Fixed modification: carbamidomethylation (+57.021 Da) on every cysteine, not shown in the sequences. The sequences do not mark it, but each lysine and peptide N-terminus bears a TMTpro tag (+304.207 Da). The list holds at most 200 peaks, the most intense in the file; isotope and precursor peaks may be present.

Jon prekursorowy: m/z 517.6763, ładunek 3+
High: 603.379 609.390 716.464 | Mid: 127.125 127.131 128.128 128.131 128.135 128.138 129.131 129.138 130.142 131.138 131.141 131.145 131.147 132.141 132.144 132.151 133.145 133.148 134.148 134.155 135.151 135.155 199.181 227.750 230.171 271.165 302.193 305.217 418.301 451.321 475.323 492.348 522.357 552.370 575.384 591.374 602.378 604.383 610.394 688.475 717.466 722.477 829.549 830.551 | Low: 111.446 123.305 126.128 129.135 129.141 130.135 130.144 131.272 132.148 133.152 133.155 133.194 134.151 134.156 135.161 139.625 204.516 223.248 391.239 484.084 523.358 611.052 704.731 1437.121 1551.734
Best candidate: LGQLLLSAK 0.99
Mods: only the fixed ones
Elemental formula: C59[13C]14H129N13[15N]4O18
Share of listed intensity explained: 83%
Cleavages seen: 8 of 8
Protein: Serine/threonine-protein kinase ATR (ATR, Q13535)
Observed mass: 1550.007 Da
Peaks accounted for: 603.379 is b3, 716.464 is b4, 609.390 is y3, 451.321 is y1, 829.549 is b5, 522.357 is y2, 722.477 is y4, 418.301 is b1, 604.383 is b3 13C, 717.466 is b4 13C, 134.155 is tag reporter, 475.323 is b2, 131.145 is tag reporter, 575.384 is a3, 128.135 is tag reporter, 127.131 is tag reporter, 132.141 is tag reporter, 133.145 is tag reporter, 134.148 is tag reporter, 135.151 is tag reporter, 131.141 is tag reporter, 129.138 is tag reporter, 127.125 is tag reporter, 129.131 is tag reporter, 130.142 is tag reporter, 128.128 is tag reporter, 135.155 is tag reporter, 610.394 is y3 13C, 132.144 is tag reporter, 128.138 is tag reporter, 132.151 is tag reporter, 305.217 is cleaved tag, 131.147 is tag reporter, 591.374 is y3-H2O, 830.551 is b5 13C, 133.148 is tag reporter, 131.138 is tag reporter, 128.131 is tag reporter, 130.144 is tag reporter, 133.155 is tag reporter, 132.148 is tag reporter, 126.128 is tag reporter, 523.358 is y2 13C, 130.135 is tag reporter, 129.135 is tag reporter, 135.161 is tag reporter, 129.141 is tag reporter, 133.152 is tag reporter, 134.151 is tag reporter, 134.156 is tag reporter

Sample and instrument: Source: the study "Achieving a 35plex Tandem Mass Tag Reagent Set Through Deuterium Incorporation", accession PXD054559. Sample from Homo sapiens. Experimental condition: material: cells. Enzyme: trypsin. Fragmentation by HCD.